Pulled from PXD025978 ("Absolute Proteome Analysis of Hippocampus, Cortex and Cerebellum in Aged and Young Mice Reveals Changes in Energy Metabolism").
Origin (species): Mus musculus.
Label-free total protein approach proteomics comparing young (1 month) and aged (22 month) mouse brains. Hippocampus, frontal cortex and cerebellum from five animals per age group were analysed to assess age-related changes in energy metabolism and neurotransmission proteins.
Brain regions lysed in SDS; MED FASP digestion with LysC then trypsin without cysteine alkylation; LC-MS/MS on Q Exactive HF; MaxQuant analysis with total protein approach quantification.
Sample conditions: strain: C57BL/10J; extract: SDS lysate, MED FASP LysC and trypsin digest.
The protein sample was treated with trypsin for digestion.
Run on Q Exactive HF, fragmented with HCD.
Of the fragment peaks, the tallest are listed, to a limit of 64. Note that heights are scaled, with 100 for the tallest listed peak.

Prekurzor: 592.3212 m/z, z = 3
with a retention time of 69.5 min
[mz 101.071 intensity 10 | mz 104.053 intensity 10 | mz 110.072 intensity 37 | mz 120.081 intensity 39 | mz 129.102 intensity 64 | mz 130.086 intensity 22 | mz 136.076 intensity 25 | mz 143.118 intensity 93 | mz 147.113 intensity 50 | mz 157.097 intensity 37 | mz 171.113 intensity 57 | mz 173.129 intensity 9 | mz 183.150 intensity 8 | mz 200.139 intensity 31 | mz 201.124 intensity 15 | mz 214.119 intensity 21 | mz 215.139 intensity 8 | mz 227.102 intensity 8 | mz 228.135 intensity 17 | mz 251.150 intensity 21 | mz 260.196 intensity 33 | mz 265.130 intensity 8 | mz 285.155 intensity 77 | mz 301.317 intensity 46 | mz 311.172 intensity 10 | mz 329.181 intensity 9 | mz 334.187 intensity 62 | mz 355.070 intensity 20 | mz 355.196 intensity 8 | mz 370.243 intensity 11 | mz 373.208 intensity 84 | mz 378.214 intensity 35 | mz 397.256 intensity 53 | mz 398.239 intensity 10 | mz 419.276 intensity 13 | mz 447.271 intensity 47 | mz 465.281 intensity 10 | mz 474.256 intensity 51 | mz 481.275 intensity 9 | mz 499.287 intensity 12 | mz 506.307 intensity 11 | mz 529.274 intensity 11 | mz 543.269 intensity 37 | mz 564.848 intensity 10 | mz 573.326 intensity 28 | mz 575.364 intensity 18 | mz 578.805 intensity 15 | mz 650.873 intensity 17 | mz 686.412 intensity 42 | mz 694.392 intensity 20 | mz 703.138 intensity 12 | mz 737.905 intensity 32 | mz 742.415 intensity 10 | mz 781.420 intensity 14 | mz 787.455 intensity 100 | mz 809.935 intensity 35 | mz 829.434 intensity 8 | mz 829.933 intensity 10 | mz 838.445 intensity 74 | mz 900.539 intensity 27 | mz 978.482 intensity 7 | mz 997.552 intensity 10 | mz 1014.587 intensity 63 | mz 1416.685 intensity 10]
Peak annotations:
y16++	838.445
a2	129.102
y1	147.113
b2	157.097
y15++	809.935
y2	260.196
y13++	737.905
y1-NH3	130.086
b3	214.119
y12++	694.392
y11++	650.873
y14++	781.420
y3-H2O	370.243
y9++	564.848
Q immonium	101.071
M immonium	104.053
y16-NH3++	829.933
y16-H2O++	829.434
Best match: VGGSSSGDLMIRNIQLK (0.99)
Formula: C74H131N23O25S
Theoretical neutral mass: 1773.9407 Da
Mass error: +0.6 ppm
Bonds covered: 9 of 16
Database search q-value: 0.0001
Species: Mus musculus
Stretches of unproven order: G7-D8, L9-Q15